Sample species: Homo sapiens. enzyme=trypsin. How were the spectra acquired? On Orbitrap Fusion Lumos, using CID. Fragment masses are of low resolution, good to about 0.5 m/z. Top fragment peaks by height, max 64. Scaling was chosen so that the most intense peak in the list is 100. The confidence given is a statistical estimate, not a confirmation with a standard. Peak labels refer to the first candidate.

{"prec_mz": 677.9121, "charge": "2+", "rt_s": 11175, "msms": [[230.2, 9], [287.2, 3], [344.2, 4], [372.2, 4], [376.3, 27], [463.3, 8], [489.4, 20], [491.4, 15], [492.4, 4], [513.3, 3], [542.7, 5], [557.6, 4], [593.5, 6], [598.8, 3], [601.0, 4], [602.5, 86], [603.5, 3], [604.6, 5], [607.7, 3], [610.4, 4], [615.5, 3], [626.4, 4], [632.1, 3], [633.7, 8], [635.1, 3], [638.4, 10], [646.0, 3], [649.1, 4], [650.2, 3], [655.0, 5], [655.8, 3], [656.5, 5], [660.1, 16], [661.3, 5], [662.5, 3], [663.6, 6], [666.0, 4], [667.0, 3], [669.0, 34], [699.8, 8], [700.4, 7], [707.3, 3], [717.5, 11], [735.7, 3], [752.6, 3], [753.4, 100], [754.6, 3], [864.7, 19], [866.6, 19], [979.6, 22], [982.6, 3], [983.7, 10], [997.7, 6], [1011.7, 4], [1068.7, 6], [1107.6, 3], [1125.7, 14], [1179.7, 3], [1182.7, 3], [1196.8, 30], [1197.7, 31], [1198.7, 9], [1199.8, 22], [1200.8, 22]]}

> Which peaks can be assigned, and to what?
376.3 -> y1, 489.4 -> y2, 602.5 -> y3, 717.5 -> y4, 864.7 -> y5, 1011.7 -> y6, 1068.7 -> y7, 287.2 -> b1, 344.2 -> b2, 491.4 -> b3, 638.4 -> b4, 753.4 -> b5, 866.6 -> b6, 979.6 -> b7, 463.3 -> a3, 669.0 -> p-H2O^2, 492.4 -> b3 iso1, 603.5 -> y3 iso1, 754.6 -> b5 iso1

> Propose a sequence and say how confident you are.
(tmt)-GGFFDILK(tmt)
Posterior probability: 99%

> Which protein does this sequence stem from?
Ankyrin repeat and EF-hand domain-containing protein 1 (ANKEF1, Q9NU02), residues 228 to 235.

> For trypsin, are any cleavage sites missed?
No, none.